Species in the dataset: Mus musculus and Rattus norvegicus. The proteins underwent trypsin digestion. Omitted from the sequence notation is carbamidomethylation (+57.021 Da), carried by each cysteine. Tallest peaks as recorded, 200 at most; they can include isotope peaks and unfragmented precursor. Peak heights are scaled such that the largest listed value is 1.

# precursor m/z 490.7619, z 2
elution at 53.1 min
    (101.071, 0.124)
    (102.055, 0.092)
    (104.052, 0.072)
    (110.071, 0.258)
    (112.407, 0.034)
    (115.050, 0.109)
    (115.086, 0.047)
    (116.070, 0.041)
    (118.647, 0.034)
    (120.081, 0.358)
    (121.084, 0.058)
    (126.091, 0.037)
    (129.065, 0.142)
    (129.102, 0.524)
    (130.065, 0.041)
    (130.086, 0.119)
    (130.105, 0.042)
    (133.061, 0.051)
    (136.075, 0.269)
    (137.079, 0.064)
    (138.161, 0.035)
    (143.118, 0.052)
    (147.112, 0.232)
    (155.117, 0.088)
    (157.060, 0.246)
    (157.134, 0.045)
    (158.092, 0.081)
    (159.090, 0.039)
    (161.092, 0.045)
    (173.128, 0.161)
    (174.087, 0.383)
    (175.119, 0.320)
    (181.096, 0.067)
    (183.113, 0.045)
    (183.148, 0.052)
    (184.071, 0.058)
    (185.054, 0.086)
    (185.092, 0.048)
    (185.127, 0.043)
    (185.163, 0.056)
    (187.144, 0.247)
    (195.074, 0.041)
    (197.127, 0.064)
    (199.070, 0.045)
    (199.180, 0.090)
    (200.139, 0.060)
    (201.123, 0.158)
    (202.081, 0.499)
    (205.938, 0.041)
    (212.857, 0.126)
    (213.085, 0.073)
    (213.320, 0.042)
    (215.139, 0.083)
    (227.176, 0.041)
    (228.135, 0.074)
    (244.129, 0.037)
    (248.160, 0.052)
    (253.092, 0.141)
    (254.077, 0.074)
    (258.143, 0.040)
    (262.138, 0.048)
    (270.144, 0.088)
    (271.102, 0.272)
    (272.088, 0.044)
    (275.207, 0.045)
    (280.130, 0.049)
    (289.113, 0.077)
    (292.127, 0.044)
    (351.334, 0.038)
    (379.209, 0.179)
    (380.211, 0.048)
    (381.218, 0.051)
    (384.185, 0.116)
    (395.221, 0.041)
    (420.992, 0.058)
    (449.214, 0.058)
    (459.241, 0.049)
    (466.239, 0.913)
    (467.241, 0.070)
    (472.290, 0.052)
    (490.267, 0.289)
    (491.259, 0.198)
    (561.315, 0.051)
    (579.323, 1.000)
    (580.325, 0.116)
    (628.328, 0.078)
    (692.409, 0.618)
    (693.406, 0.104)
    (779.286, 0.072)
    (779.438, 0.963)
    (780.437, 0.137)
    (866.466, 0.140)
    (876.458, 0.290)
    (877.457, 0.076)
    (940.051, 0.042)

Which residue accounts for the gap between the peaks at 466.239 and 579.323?
Measured gap 113.084 versus residue mass 113.084: a match to leucine or isoleucine (L/I).

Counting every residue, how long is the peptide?
9 residues long.

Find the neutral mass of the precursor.
From (m/z − 1.00728) × 2 we get 979.509 Da.

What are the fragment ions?
175.119 y_1 | 379.209 y_3 | 466.239 y_4 | 579.323 y_5 | 692.409 y_6 | 779.438 y_7 | 866.466 y_8 | 202.081 b_2 | 289.113 b_3 | 158.092 y_1-NH3 | 449.214 y_4-NH3 | 561.315 y_5-H2O | 381.218 y_7-H2O 2+ | 184.071 b_2-H2O | 185.054 b_2-NH3 | 271.102 b_3-H2O | 272.088 b_3-NH3 | 384.185 b_4-H2O | 174.087 a_2 | 173.128 int(SL-CO) | 183.113 int(SL-H2O) | 199.180 int(LL-CO) | 201.123 int(SL) | 227.176 int(LL) | 258.143 int(LSG) | 292.127 int(SGF) | 120.081 immonium F | 121.084 immonium F isotope | 380.211 y_3 isotope | 467.241 y_4 isotope | 580.325 y_5 isotope | 693.406 y_6 isotope | 780.437 y_7 isotope

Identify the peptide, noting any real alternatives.
NSSLLSGFR (firm, 99%)

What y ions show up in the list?
y1, y3, y4, y5, y6, y7 and y8.

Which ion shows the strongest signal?
The identity of the m/z 579.323 peak is y_5: the last 5 residues (LSGFR), charge 1+.

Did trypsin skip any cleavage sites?
No missed sites.